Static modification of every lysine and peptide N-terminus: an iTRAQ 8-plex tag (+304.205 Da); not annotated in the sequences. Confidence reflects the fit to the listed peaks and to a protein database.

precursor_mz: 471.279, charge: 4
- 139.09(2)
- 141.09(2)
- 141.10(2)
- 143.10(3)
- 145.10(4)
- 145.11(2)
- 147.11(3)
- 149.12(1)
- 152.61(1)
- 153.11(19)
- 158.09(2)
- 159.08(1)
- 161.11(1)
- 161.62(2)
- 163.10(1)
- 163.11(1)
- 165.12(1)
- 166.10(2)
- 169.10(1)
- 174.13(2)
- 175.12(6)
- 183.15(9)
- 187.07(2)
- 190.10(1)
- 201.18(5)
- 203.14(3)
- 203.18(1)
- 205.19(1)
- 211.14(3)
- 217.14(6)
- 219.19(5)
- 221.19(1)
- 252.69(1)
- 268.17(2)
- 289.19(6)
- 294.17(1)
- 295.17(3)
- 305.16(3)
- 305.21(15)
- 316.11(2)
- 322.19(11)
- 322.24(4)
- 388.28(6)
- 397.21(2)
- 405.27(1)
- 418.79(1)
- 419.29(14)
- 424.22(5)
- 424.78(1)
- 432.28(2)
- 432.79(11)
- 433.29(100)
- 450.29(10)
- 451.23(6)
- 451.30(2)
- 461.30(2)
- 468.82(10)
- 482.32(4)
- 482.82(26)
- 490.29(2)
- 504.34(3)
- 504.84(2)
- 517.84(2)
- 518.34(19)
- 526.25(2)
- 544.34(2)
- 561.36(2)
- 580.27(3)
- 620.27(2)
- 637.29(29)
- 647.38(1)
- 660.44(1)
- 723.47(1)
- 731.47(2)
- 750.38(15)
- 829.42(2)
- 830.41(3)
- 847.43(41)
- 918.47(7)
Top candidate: QKVAPLGEEFR, high, 99%
PTMs: only the fixed ones; Monoisotopic mass: 1881.0934 Da; Matched intensity: 66%; Bond coverage: 9 of 10; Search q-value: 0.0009; Protein's organism: Bos taurus; Precursor neutral mass: 1881.087 Da
Marked peaks:
141.10 internal-AP-CO
158.09 y1-NH3
159.08 internal-GE-CO
169.10 internal-AP
175.12 y1
183.15 internal-PL-CO
187.07 internal-GE
211.14 internal-PL
268.17 internal-VAP
305.16 y2-NH3
305.21 whole tag
316.11 internal-GEE
322.19 y2
397.21 internal-PLGE
405.27 a1
424.22 y7++
424.78 b2-NH3++
433.29 b2++
451.23 y3
482.82 b3++
518.34 b4++
526.25 internal-PLGEE
580.27 y4
620.27 y5-NH3
637.29 y5
750.38 y6
829.42 y7-H2O
830.41 y7-NH3
847.43 y7
918.47 y8

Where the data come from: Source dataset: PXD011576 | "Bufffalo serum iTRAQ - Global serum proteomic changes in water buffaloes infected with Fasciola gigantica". Sample origin: Bos taurus. Sample conditions: material: serum; extract: abundant protein depletion (ProteoMiner), tryptic peptides. enzyme=trypsin. The measurements used LTQ Orbitrap as the mass spectrometer and HCD for fragmentation.